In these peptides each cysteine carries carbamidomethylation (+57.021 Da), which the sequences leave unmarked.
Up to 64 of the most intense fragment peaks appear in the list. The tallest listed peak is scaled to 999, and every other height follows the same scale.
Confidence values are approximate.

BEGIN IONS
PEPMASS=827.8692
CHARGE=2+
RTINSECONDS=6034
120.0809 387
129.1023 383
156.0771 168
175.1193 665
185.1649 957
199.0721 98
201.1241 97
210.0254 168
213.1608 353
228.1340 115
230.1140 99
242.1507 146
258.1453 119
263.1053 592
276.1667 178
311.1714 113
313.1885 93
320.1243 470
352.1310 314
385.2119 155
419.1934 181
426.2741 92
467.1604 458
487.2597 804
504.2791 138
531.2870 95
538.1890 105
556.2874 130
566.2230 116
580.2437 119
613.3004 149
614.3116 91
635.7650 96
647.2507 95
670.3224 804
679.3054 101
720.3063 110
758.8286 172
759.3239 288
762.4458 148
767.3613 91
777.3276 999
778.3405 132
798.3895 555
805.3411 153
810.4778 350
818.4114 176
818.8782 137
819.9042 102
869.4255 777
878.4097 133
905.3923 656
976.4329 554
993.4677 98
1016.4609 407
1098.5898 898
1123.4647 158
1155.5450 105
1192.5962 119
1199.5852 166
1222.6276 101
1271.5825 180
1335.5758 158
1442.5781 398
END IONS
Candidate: VIDGFM(ox)AQGGCP(ox)NTR [low, 40%]
Neutral mass: 1653.724 Da
Annotated peaks: 175.12 y1; 276.17 y2; 720.31 y6; 777.33 y7; 905.39 y8; 976.43 y9; 1123.46 y10; 635.77 y11++; 1442.58 y13; 778.34 y14++; 213.16 b2; 385.21 b4; 679.31 b6; 878.41 b8; 759.32 y7-H2O; 185.16 a2; 818.88 p-H2O++; 320.12 internal-DGF; 352.13 internal-GFM(ox); 467.16 internal-DGFM(ox); 120.08 imm(F)

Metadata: Conditions of this sample: organism: Synechococcus; treatment: cyanophage infection. Digestion was done with trypsin. Spectra were acquired by HCD fragmentation; the instrument was Q Exactive.